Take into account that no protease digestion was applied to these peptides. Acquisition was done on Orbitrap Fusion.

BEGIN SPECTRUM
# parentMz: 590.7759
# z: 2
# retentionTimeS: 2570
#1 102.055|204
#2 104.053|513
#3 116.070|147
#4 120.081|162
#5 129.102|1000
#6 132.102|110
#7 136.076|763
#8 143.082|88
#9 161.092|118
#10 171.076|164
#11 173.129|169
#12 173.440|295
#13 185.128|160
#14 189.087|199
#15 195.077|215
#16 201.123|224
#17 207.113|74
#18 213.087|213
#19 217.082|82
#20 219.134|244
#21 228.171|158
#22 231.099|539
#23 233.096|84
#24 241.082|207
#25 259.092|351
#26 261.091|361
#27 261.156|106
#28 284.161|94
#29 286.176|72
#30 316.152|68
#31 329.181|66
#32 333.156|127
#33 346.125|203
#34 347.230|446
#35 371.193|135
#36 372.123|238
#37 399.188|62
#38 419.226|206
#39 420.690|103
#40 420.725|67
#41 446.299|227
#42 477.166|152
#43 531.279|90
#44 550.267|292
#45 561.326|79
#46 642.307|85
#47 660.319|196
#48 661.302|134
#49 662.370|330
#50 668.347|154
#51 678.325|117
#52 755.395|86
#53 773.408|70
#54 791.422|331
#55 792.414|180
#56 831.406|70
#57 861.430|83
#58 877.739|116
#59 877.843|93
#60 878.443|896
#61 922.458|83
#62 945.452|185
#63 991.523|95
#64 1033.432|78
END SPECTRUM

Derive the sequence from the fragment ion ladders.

The precursor's neutral mass is 1179.537 Da, given m/z 590.7759 and charge 2+.

From the C-terminus, the y series, with water plus one proton (19.018) as its origin:
y1 132.102: +113.084 = L/I
y2 219.134: +87.032 = S
y3 347.230: +128.096 = K
y4 446.299: +99.069 = V
y5 561.326: +115.027 = D
y6 662.370: +101.044 = T
y7 791.422: +129.052 = E
y8 922.458: +131.036 = M
Last y -> MH+ (whole peptide): 258.09 = perhaps E + E

These singly charged ions give only part of the sequence: <gap 258.09>METDVKSL. L = Leu or Ile.

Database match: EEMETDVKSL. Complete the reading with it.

Gap 258.09 -> EE (258.085)
Peptide mass: 1179.533 Da (calculated).

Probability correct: 99%
Assigned peaks: 102.055 a1 | 104.053 Imm-M | 132.102 y1 | 201.123 y2-H2O | 219.134 y2 | 231.099 a2 | 241.082 b2-H2O | 259.092 b2 | 316.152 TDV internal | 346.125 ETD internal | 347.230 y3 | 372.123 b3-H2O | 446.299 y4 | 477.166 METD internal | 561.326 y5 | 662.370 y6 | 773.408 y7-H2O | 791.422 y7 | 922.458 y8
Likely interfering peptide: STISLQMGTNK, 2+, precursor 590.31. Ions: 189.087 b2 | 261.156 y2 | 419.226 y4 | 550.267 y5 | 678.325 y6 | 878.443 y8 | 991.523 y9